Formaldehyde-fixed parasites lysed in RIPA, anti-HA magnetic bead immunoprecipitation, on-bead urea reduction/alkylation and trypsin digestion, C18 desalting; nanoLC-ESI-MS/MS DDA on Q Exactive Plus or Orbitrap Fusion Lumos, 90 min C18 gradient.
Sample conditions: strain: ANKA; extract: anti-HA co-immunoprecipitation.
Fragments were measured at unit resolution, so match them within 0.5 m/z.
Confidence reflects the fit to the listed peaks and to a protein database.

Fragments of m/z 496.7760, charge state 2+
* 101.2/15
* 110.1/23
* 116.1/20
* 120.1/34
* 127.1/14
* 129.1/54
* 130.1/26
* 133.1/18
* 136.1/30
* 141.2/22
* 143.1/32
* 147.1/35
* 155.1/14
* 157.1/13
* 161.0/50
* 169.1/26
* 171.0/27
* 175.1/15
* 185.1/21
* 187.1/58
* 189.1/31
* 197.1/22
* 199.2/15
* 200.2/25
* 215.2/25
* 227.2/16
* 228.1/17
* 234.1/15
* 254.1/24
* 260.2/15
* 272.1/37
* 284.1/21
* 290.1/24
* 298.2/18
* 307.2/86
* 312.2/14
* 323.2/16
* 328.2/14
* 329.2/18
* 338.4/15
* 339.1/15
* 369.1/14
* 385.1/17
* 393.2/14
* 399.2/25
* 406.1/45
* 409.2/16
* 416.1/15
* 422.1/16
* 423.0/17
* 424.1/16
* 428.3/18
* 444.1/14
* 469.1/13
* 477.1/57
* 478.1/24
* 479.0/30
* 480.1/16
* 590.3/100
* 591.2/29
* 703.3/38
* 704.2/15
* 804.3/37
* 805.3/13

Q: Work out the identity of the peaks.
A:
ion	m/z
y1	147.1
y2	307.2
y3	406.1
y4	477.1
y5	590.3
y6	703.3
y7	804.3
b2	189.1
b3	290.1
y1-H2O	129.1
b2-H2O	171.0
b3-H2O	272.1
b4-H2O	385.1
a2	161.0
y4 13C	478.1
y5 13C	591.2
y6 13C	704.2
y7 13C	805.3

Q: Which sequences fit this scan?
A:
- TSTILAVC[Carbamidomethyl]K [confident]

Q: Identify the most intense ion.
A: m/z 590.3 is assigned as y5, that is, the last 5 residues (LAVCK), charge 1+.

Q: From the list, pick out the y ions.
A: y1, y2, y3, y4, y5, y6 and y7.

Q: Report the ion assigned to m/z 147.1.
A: That peak, m/z 147.1, is y1: the last residue (K), charge 1+.